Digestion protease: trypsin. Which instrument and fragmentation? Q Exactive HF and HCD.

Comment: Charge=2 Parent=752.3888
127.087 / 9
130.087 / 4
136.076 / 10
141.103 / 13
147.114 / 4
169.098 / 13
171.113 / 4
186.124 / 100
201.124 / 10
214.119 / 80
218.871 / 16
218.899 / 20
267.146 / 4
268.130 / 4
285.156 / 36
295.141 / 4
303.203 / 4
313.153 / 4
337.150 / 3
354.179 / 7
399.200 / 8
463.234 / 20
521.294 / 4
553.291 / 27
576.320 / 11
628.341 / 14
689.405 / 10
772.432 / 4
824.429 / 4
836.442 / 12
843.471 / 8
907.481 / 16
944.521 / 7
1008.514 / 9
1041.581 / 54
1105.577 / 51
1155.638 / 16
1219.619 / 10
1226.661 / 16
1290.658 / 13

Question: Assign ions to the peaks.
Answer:
mz,ion
130.087,y1-NH3
147.114,y1
171.113,internal VA
186.124,a2
214.119,b2
267.146,b3-H2O
268.130,b3-NH3
285.156,b3
295.141,internal NPT-H2O
303.203,y3
313.153,internal NPT
399.200,b4
463.234,y4
521.294,y10-CH4SO 2+
553.291,y10 2+
576.320,y5
689.405,y6
836.442,y7
907.481,y8
944.521,y9-CH4SO
1041.581,y10-CH4SO
1105.577,y10
1219.619,y11
1226.661,y12-CH4SO
1290.658,y12

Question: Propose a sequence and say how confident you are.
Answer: NVANPTAM(ox)LLC(cam)GVK, probability 0.99

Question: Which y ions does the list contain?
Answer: y1, y3, y4, y5, y6, y7, y8, y10, y11 and y12.